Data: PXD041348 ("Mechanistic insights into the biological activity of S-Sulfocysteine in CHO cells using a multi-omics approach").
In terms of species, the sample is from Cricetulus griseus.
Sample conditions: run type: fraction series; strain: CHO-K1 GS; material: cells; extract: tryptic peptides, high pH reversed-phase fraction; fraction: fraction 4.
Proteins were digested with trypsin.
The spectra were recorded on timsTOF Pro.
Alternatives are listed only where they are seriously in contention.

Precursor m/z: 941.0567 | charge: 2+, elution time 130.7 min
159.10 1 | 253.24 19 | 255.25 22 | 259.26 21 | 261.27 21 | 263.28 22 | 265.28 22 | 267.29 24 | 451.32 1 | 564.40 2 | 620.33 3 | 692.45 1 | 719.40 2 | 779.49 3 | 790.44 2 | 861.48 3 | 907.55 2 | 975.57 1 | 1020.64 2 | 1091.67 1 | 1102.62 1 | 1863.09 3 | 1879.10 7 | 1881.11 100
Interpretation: (tmtpro)-WEVAALQSQLK(tmtpro) (highly likely)
Chemical formula: C74[13C]14H143N17[15N]4O23
Calculated mass: 1880.1017 Da
Mass error: -1.5 ppm
Explained intensity: 42%
Bond coverage: 8 of 10
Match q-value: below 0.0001
Protein's organism: Cricetulus griseus
Precursor neutral mass: 1880.099 Da
Explained peaks: y1 451.32, y2 564.40, y4 779.49, y5 907.55, y6 1020.64, y7 1091.67, b2 620.33, b3 719.40, b4 790.44, b5 861.48, b7 1102.62, p 1881.11